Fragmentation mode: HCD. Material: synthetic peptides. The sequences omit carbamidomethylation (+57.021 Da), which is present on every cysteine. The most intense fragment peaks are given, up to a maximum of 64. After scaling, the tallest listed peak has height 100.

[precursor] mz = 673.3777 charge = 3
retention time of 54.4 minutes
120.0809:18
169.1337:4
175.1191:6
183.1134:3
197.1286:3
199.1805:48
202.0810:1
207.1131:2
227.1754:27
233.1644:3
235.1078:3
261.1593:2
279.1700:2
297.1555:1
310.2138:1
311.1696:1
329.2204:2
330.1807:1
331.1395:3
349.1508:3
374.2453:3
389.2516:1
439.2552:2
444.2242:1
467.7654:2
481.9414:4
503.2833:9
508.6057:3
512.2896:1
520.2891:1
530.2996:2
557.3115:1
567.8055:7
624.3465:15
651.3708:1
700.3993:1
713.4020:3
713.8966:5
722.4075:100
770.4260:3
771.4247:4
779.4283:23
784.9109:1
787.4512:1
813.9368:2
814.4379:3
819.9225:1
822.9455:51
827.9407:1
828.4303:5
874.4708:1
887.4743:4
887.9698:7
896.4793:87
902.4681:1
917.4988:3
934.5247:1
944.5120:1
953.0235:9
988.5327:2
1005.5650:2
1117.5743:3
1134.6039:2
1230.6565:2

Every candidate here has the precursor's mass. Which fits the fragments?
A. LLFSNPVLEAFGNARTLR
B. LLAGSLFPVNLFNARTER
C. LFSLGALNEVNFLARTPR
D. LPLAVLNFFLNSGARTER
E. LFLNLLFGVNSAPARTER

A. The number of matched b and y ions is 17 for A, 4 for B, 4 for C, 2 for D and 6 for E.

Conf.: secure
Fragment matches:
y13²⁺: 722.4075
y16²⁺: 896.4793
y15²⁺: 822.9455
a2: 199.1805
b2: 227.1754
y14²⁺: 779.4283
imm. F: 120.0809
y11²⁺: 624.3465
y9²⁺: 503.2833
y17²⁺: 953.0235
y10²⁺: 567.8055
y16-NH3²⁺: 887.9698
y1: 175.1191
y13-NH3²⁺: 713.8966
y16-H2O²⁺: 887.4743
internal PV-CO: 169.1337
b3: 374.2453
y7-NH3: 770.4260
internal FS: 235.1078
internal PV: 197.1286
y15-NH3²⁺: 814.4379
internal LF-CO: 233.1644
y8-NH3: 917.4988
internal FSN-H2O: 331.1395
internal FSN: 349.1508
y10-NH3: 1117.5743
y6-NH3: 713.4020
y9-NH3: 988.5327
y11-NH3: 1230.6565
y15-H2O²⁺: 813.9368
internal FS-CO: 207.1131
internal LF: 261.1593
y9: 1005.5650
internal PVLE: 439.2552
y10: 1134.6039
y8²⁺: 467.7654
y7: 787.4512
y3: 389.2516
internal NPV: 311.1696
internal SN: 202.0810
internal PVL: 310.2138
y8: 934.5247
y17-NH3²⁺: 944.5120
b5-H2O: 557.3115